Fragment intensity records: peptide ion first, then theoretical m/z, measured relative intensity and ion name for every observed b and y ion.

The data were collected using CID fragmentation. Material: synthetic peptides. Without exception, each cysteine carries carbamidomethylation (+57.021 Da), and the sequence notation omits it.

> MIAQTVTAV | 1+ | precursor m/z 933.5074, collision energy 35
290.171; 1 [y3]
316.169; 7 [b3]
389.239; 7 [y4]
444.228; 49 [b4]
490.287; 11 [y5]
545.275; 61 [b5]
618.346; 47 [y6]
644.344; 380 [b6]
689.383; 48 [y7]
745.391; 185 [b7]
802.467; 14 [y8]
816.428; 1000 [b8]

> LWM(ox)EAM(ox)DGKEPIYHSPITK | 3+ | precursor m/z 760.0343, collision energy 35
248.160; 5 [y2]
273.168; 7 [y5 2+]
300.171; 149 [b2]
361.245; 23 [y3]
423.229; 37 [y7 2+]
447.206; 91 [b3]
458.297; 180 [y4]
528.298; 383 [y9 2+]
545.329; 186 [y5]
576.249; 148 [b4]
592.819; 37 [y10 2+]
612.257; 141 [b10 2+]
647.286; 104 [b5]
656.867; 70 [y11 2+]
660.784; 287 [b11 2+]
682.388; 230 [y6]
685.377; 281 [y12 2+]
717.326; 215 [b12 2+]
794.321; 221 [b6]
798.857; 83 [b13 2+]
816.409; 79 [y14 2+]
845.452; 260 [y7]
851.927; 202 [y15 2+]
867.387; 221 [b14 2+]
909.348; 177 [b7]
958.536; 338 [y8]
959.429; 156 [b16 2+]
966.370; 60 [b8]
989.966; 1000 [y17 2+]
1015.971; 81 [b17 2+]
1055.588; 140 [y9]
1066.495; 115 [b18 2+]
1083.006; 61 [y18 2+]
1094.464; 50 [b9]
1184.631; 53 [y10]
1223.507; 125 [b10]
1369.747; 30 [y12]
1433.644; 39 [b12]
1484.774; 21 [y13]
1596.707; 20 [b13]

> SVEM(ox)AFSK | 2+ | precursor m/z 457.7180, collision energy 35
147.113; 13 [y1]
187.108; 217 [b2]
234.145; 80 [y2]
300.147; 1 [y5 2+]
316.150; 26 [b3]
364.668; 150 [y6 2+]
381.213; 47 [y3]
414.202; 37 [y7 2+]
452.250; 31 [y4]
463.186; 2 [b4]
534.223; 28 [b5]
599.286; 92 [y5]
681.291; 57 [b6]
728.328; 1000 [y6]
768.323; 40 [b7]
827.397; 1 [y7]

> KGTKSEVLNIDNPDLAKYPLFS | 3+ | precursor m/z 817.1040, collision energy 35
253.118; 221 [y2]
287.171; 17 [b3]
316.174; 11 [b6 2+]
366.202; 32 [y3]
415.266; 13 [b4]
422.250; 28 [b8 2+]
463.255; 654 [y4]
479.272; 130 [b9 2+]
502.298; 34 [b5]
527.284; 146 [y9 2+]
535.814; 450 [b10 2+]
575.811; 667 [y10 2+]
593.327; 1000 [b11 2+]
626.318; 430 [y5]
631.341; 53 [b6]
632.832; 98 [y11 2+]
650.349; 752 [b12 2+]
698.875; 187 [b13 2+]
730.409; 190 [b7]
746.888; 89 [y13 2+]
754.413; 550 [y6]
756.389; 819 [b14 2+]
803.909; 118 [y14 2+]
825.451; 287 [y7]
843.493; 119 [b8]
909.985; 35 [y16 2+]
912.497; 240 [b17 2+]
938.535; 225 [y8]
957.536; 110 [b9]
974.507; 17 [y17 2+]
1053.562; 157 [y9]
1070.620; 129 [b10]
1082.070; 30 [y19 2+]
1132.594; 26 [y20 2+]
1150.614; 732 [y10]
1161.105; 111 [y21 2+]
1185.647; 263 [b11]
1264.657; 187 [y11]
1299.690; 187 [b12]
1379.684; 92 [y12]
1396.743; 4 [b13]
1492.768; 4 [y13]

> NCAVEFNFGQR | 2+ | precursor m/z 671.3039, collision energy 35
275.081; 271 [b2]
303.178; 44 [y2]
311.159; 1 [y5 2+]
346.118; 401 [b3]
360.199; 173 [y3]
445.186; 293 [b4]
449.214; 4 [y7 2+]
498.749; 8 [y8 2+]
507.267; 167 [y4]
534.267; 6 [y9 2+]
574.229; 218 [b5]
614.282; 82 [y10 2+]
621.310; 291 [y5]
721.297; 95 [b6]
768.379; 460 [y6]
835.340; 73 [b7]
897.421; 1000 [y7]
982.409; 76 [b8]
996.490; 483 [y8]
1039.430; 40 [b9]
1067.527; 468 [y9]
1167.489; 51 [b10]

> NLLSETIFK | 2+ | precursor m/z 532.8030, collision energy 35
228.134; 232 [b2]
294.181; 44 [y2]
341.218; 275 [b3]
407.265; 15 [y3]
419.239; 10 [y7 2+]
428.250; 37 [b4]
475.781; 28 [y8 2+]
508.313; 45 [y4]
557.293; 7 [b5]
637.356; 70 [y5]
658.341; 11 [b6]
724.388; 648 [y6]
771.425; 113 [b7]
837.472; 1000 [y7]
918.493; 16 [b8]
950.556; 3 [y8]

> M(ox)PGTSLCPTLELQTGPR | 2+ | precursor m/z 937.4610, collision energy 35
272.172; 5 [y2]
302.117; 5 [b3]
329.193; 33 [y3]
403.165; 28 [b4]
430.241; 47 [y4]
457.259; 11 [y8 2+]
490.197; 27 [b5]
556.309; 18 [y10 2+]
558.299; 73 [y5]
603.281; 61 [b6]
636.324; 66 [y11 2+]
671.383; 141 [y6]
692.866; 6 [y12 2+]
736.382; 31 [y13 2+]
763.311; 111 [b7]
786.906; 19 [y14 2+]
800.426; 152 [y7]
815.417; 140 [y15 2+]
860.364; 13 [b8]
863.943; 41 [y16 2+]
913.510; 61 [y8]
961.412; 11 [b9]
1014.558; 32 [y9]
1074.496; 29 [b10]
1111.611; 1000 [y10]
1203.538; 37 [b11]
1271.641; 558 [y11]
1316.622; 27 [b12]
1384.725; 120 [y12]
1444.681; 25 [b13]
1471.757; 130 [y13]
1545.729; 14 [b14]
1572.805; 40 [y14]
1602.750; 6 [b15]
1629.827; 23 [y15]
1699.803; 3 [b16]
1726.879; 8 [y16]

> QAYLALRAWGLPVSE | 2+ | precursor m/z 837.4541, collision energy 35
235.092; 4 [y2]
334.161; 4 [y3]
363.166; 14 [b3]
431.214; 614 [y4]
444.259; 1 [b8 2+]
476.250; 9 [b4]
537.298; 2 [b9 2+]
544.298; 65 [y5]
547.287; 10 [b5]
564.314; 2 [y10 2+]
565.809; 12 [b10 2+]
599.833; 6 [y11 2+]
601.319; 129 [y6]
622.351; 24 [b11 2+]
656.375; 6 [y12 2+]
660.372; 22 [b6]
670.877; 43 [b12 2+]
720.411; 116 [b13 2+]
737.906; 11 [y13 2+]
763.928; 109 [b14 2+]
773.425; 9 [y14 2+]
787.398; 104 [y7]
816.473; 59 [b7]
858.436; 43 [y8]
887.510; 110 [b8]
1014.537; 67 [y9]
1073.589; 378 [b9]
1127.621; 51 [y10]
1130.611; 93 [b10]
1198.658; 31 [y11]
1243.695; 1000 [b11]
1311.742; 20 [y12]
1340.747; 3 [b12]
1439.816; 13 [b13]
1474.805; 7 [y13]
1526.848; 1 [b14]
1545.842; 1 [y14]